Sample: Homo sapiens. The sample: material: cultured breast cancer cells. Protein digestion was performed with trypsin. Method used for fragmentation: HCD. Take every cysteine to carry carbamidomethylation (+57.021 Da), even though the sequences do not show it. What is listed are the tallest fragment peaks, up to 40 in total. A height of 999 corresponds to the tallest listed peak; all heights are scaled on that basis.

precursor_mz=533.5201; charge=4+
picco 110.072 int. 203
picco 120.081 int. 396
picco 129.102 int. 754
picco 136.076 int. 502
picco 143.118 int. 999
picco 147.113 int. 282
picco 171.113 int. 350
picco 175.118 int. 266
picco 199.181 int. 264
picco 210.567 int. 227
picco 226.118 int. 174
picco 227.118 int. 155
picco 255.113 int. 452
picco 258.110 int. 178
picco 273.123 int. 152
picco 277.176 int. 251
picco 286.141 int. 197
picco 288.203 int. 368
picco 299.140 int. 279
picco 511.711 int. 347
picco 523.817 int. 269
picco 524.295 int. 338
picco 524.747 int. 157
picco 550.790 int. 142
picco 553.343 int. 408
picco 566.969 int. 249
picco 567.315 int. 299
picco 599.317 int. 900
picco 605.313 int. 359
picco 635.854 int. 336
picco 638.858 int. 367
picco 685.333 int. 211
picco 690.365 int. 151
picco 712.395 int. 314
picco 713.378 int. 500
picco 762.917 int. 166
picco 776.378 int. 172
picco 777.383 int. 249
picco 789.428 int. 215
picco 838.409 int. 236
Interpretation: (ac)-QFDSSTFGGHKSEKPALPR
ID confidence: highly likely, 90%
Alternative assignments: -
Modified residues: acetylation on the N-terminus
Elemental formula: C94H143N27O30
Calculated mass: 2130.0494 Da
Error: +0.9 ppm
Backbone bonds with an ion: 7 of 18
Taxon: Homo sapiens
Precursor neutral mass: 2130.051 Da
Residues the ladder does not order: Q1-F2, G8-K14, P15-P18
Interpreted peaks:
175.12: y_1
553.34: y_5
277.18: y_5^2+
638.86: y_12^2+
712.40: y_13^2+
762.92: y_14^2+
566.97: y_16^3+
605.31: y_17^3+
110.07: immonium H
120.08: immonium F